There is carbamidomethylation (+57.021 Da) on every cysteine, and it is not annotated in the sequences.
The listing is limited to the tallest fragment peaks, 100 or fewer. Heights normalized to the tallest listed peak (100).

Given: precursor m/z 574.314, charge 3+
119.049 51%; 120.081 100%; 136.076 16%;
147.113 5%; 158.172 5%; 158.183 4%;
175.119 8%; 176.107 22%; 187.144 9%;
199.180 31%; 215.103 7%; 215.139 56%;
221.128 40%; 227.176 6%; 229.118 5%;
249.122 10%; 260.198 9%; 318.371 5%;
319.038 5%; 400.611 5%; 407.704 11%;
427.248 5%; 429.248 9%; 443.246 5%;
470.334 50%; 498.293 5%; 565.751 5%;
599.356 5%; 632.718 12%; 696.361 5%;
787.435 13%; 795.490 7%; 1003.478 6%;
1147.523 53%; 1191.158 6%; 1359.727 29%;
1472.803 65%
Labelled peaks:
  147.113 y1
  260.198 y2
  187.144 y3^2
  470.334 y4
  795.490 y7
  1359.727 y12
  1472.803 y13
  787.435 y14^2
  249.122 b2
  221.128 a2
  199.180 internal LL-CO
  215.139 internal TI
  227.176 internal LL
  229.118 internal ID
  120.081 immonium F
Hits: {"FTISDHPQPIDPLLK": "confident, 99%"}
Chemical formula: C80H125N19O23
Calculated monoisotopic mass: 1719.9196 Da
Matched intensity: 63%
Bond coverage: 8 of 14
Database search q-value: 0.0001
Protein match: Cullin-associated NEDD8-dissociated protein 1 (CAND1, Q86VP6)
Precursor neutral mass: 1719.920 Da
Stretches of unproven order: S4-Q8, P9-D11

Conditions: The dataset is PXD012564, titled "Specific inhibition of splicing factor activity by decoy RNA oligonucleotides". The sample was obtained from Homo sapiens. The sample: strain: HEK293; material: nuclear extract; extract: biotinylated RNA oligonucleotide pull-down. Protease for the digest: trypsin. Measured on Q Exactive. Fragments with a clear isotope pattern were recalculated as singly charged ions.